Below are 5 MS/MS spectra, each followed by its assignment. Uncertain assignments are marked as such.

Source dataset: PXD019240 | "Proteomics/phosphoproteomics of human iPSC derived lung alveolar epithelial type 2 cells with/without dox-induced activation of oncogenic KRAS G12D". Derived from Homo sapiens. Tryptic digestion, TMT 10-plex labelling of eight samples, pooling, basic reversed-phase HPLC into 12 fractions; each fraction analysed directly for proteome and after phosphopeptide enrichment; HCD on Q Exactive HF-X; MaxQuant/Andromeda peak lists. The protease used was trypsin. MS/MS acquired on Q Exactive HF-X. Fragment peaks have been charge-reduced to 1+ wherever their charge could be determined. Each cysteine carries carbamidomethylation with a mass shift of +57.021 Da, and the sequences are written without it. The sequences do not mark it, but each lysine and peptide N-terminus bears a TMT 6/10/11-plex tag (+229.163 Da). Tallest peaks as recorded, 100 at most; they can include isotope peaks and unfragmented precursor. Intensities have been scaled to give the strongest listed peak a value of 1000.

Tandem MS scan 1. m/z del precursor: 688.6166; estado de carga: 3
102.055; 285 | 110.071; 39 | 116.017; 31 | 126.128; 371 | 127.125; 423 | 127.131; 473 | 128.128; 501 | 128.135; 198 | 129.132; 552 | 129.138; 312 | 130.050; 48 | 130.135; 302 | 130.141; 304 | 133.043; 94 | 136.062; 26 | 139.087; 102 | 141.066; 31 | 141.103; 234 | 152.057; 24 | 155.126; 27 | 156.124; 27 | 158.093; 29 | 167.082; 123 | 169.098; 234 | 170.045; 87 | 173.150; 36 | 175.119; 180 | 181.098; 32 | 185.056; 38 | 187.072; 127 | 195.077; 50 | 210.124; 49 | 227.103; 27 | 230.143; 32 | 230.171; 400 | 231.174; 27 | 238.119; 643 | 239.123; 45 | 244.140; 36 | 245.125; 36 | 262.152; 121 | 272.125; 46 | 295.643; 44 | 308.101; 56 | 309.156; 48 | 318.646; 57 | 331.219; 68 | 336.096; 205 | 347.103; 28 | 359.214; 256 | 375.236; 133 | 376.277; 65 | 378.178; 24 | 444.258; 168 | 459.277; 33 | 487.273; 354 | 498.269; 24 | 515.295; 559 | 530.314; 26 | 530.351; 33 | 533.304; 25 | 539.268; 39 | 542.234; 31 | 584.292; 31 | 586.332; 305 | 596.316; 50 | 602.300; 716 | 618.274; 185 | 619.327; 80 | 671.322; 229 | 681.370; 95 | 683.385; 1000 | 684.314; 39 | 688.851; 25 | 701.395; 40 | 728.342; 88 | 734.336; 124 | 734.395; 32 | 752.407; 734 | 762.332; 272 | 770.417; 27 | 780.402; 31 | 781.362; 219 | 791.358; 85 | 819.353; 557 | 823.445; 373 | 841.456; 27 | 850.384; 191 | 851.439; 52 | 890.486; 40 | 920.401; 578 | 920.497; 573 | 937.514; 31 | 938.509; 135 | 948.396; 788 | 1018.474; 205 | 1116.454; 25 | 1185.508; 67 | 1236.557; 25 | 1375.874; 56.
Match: EQDCGEPAS[+79.9663]PAAS[+79.9663]ISR
Conf.: almost certain, 99%
Other candidates: none
Explained peaks:
immonium E	102.06
reporter	126.13
reporter	127.13
reporter	127.13
reporter	128.13
reporter	128.14
reporter	129.13
reporter	129.14
reporter	130.14
reporter	130.14
immonium C(cam)	133.04
int PA-28	141.10
y(1)-17	158.09
int PA	169.10
y(1)	175.12
int GE	187.07
int EP	227.10
whole tag	230.17
whole tag+i	231.17
y(2)-18	244.14
y(2)-17	245.13
y(2)	262.15
a(1)	331.22
int PAS[+79.9663]	336.10
int CGE	347.10
b(1)	359.21
y(3)	375.24
y(4)-98	444.26
a(2)	459.28
b(2)	487.27
y(5)-98	515.30
y(4)	542.23
b(3)-18	584.29
y(6)-98	586.33
b(3)	602.30
y(7)-98	683.39
y(6)	684.31
a(4)	734.34
b(4)	762.33
y(7)	781.36
a(5)	791.36
b(5)	819.35
y(8)-98	850.38
a(6)	920.40
b(6)	948.40
y(10)-98	1018.47
y(10)	1116.45
b(9)-98	1185.51

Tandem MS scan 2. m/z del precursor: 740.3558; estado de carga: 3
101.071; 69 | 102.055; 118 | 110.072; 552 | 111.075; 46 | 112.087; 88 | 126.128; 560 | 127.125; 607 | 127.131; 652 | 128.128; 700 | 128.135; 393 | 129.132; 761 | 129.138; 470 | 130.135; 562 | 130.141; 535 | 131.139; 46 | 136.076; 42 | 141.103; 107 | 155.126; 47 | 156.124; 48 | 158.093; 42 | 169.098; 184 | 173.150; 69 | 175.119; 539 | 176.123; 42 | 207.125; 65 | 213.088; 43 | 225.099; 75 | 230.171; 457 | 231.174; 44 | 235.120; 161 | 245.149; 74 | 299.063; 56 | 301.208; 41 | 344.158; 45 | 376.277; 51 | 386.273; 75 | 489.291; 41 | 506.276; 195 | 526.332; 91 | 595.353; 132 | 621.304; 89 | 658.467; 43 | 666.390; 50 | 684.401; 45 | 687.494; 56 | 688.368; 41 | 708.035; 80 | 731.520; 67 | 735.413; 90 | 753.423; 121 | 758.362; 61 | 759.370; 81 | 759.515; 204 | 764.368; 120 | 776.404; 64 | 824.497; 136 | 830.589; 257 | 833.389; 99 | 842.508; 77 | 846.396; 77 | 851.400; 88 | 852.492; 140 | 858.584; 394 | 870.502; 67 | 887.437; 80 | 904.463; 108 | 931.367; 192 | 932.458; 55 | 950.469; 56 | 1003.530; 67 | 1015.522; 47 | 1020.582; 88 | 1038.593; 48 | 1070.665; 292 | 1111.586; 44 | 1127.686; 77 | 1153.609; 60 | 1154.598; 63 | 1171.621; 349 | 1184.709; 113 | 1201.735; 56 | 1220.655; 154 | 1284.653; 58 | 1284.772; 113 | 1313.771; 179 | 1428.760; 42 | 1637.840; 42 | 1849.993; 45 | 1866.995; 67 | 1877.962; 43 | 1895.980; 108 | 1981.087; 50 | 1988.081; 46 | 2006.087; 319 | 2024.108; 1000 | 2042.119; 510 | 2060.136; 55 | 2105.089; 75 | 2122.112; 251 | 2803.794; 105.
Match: RAS[+79.9663]S[+79.9663]ASVPAVGASAEGTRR
Conf.: about even, 55%
Other candidates: RAS[+79.9663]SAS[+79.9663]VPAVGASAEGTRR, less likely, 35%; RASS[+79.9663]AS[+79.9663]VPAVGASAEGTRR, less likely, 5%
Explained peaks for the first candidate:
immonium E	102.06
immonium R-17	112.09
reporter	126.13
reporter	127.13
reporter	127.13
reporter	128.13
reporter	128.14
reporter	129.13
reporter	129.14
reporter	130.14
reporter	130.14
reporter	131.14
y(1)-17	158.09
y(1)	175.12
y(1)+i	176.12
whole tag	230.17
whole tag+i	231.17
y(4)^2	245.15
b(1)	386.27
y(4)	489.29
b(3)-98	526.33
y(7)-17	759.37
b(5)-98	764.37
y(7)	776.40
b(6)-98	851.40
y(9)-17	887.44
y(9)	904.46
b(6)-18	931.37
b(7)-98	950.47
y(10)	1003.53
y(12)-18	1153.61
y(12)-17	1154.60
y(12)	1171.62
y(15)	1428.76

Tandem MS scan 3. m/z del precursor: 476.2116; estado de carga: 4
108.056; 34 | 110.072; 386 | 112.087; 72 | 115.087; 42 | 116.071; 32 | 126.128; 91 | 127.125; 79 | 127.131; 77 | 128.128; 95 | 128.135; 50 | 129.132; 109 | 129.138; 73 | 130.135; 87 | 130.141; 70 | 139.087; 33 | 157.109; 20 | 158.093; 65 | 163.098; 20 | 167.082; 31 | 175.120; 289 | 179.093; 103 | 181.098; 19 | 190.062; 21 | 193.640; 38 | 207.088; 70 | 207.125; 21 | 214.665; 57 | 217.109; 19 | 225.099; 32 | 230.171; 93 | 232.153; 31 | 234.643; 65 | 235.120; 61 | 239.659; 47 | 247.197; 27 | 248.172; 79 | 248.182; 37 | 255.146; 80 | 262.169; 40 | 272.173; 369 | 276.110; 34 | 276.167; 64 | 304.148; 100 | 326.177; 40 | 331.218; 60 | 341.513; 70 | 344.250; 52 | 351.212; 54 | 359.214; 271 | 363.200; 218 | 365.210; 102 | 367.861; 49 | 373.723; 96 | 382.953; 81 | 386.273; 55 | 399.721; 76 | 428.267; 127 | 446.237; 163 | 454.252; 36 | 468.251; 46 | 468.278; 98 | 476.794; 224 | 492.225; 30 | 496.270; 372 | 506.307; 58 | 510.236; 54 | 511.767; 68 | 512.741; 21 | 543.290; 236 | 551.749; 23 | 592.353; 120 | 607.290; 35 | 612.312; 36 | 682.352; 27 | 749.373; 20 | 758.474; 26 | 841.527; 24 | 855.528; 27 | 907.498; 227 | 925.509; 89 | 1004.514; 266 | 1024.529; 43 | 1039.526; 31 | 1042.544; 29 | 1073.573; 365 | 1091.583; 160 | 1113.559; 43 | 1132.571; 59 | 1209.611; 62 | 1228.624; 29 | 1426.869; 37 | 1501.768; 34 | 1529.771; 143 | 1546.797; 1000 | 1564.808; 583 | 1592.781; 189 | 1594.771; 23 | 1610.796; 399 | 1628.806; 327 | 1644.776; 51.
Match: EHPHSRS[+79.9663]PS[+79.9663]PEPR
Conf.: about even, 45%
Other candidates: EHPHS[+79.9663]RS[+79.9663]PSPEPR, less likely, 30%; EHPHS[+79.9663]RSPS[+79.9663]PEPR, less likely, 15%
Explained peaks for the first candidate:
immonium H	110.07
immonium R-17	112.09
reporter	126.13
reporter	127.13
reporter	127.13
reporter	128.13
reporter	128.14
reporter	129.13
reporter	129.14
reporter	130.14
reporter	130.14
y(1)-18	157.11
y(1)-17	158.09
y(1)	175.12
whole tag	230.17
y(2)-17	255.15
y(2)	272.17
a(1)	331.22
b(1)	359.21
a(2)	468.28
b(2)	496.27
b(7)-98	1042.54

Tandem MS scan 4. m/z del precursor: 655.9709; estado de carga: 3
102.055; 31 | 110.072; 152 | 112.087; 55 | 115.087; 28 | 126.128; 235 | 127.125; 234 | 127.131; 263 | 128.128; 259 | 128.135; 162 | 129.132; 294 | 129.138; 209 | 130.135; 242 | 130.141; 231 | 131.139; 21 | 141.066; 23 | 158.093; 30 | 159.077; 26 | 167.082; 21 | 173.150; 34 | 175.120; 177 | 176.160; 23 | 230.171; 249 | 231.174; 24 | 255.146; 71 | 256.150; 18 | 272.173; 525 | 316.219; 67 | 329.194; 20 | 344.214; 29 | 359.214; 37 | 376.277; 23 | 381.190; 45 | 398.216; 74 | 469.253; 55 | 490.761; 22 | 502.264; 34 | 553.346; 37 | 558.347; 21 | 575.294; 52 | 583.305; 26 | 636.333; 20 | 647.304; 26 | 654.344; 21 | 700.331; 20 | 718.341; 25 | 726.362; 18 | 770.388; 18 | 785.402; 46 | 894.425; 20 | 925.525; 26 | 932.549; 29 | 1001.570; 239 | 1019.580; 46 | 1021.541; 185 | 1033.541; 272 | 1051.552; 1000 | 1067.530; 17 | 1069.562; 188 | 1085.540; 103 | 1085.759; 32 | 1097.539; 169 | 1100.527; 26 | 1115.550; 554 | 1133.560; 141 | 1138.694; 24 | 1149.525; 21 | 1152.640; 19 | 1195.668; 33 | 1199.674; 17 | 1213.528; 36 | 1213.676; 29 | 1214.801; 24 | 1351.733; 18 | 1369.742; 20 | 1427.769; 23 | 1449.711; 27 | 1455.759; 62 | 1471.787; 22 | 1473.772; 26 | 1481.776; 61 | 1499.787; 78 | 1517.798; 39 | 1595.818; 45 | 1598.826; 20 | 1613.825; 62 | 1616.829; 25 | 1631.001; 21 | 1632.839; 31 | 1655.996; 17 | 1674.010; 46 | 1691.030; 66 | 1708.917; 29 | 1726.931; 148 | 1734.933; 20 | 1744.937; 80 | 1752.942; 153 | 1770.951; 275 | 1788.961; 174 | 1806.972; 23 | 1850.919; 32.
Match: ETDKSPT[+79.9663]S[+79.9663]TEPR
Conf.: more likely than not, 80%
Other candidates: ETDKS[+79.9663]PTS[+79.9663]TEPR, less likely, 10%
Explained peaks for the first candidate:
immonium E	102.06
immonium R-17	112.09
reporter	126.13
reporter	127.13
reporter	127.13
reporter	128.13
reporter	128.14
reporter	129.13
reporter	129.14
reporter	130.14
reporter	130.14
reporter	131.14
y(1)-17	158.09
y(1)	175.12
whole tag	230.17
whole tag+i	231.17
y(2)-17	255.15
y(2)-17+i	256.15
y(2)	272.17
b(1)	359.21
y(4)	502.26
b(3)	575.29
b(4)	932.55
b(5)-18	1001.57
b(5)	1019.58
b(7)-98	1199.67

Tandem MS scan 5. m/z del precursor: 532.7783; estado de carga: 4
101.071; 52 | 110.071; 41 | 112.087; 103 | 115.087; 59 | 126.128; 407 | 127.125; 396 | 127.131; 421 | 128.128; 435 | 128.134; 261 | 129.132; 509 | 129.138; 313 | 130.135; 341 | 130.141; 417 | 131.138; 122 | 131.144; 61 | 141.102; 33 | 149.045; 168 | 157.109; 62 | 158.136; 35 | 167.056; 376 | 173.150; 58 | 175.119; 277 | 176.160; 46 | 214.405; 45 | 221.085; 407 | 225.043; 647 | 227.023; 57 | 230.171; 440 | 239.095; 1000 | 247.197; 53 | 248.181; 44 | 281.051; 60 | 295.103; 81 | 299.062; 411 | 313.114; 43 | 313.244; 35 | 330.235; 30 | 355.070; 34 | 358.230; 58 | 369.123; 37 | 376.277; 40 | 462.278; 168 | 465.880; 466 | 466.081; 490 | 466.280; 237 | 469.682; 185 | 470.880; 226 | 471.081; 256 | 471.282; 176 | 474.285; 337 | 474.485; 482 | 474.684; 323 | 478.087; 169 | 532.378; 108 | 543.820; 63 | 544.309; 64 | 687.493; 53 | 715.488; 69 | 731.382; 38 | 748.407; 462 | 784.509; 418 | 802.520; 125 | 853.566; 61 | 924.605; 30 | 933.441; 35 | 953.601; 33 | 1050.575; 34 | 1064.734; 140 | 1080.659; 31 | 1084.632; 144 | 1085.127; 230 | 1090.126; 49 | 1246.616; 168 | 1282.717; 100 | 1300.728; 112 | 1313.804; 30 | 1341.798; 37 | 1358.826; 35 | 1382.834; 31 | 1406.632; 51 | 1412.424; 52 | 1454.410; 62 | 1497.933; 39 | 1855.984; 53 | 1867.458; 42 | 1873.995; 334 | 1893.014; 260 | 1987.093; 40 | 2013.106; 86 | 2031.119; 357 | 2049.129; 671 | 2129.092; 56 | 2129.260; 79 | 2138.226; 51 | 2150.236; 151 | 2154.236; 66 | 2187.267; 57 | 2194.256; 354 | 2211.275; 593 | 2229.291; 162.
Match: QKS[+79.9663]PAQSDSTTQRR
Conf.: highly likely, 90%
Other candidates: none
Explained peaks:
immonium Q	101.07
immonium R-17	112.09
reporter	126.13
reporter	127.13
reporter	127.13
reporter	128.13
reporter	128.13
reporter	129.13
reporter	129.14
reporter	130.14
reporter	130.14
reporter	131.14
reporter	131.14
y(1)-18	157.11
y(1)	175.12
whole tag	230.17
a(1)	330.24
b(1)	358.23
a(2)	687.49
b(2)	715.49
y(6)-17	731.38
y(6)	748.41
b(3)-98	784.51
y(8)-17	933.44
b(5)	1050.58
b(6)-98	1080.66
y(11)	1246.62
b(8)-98	1282.72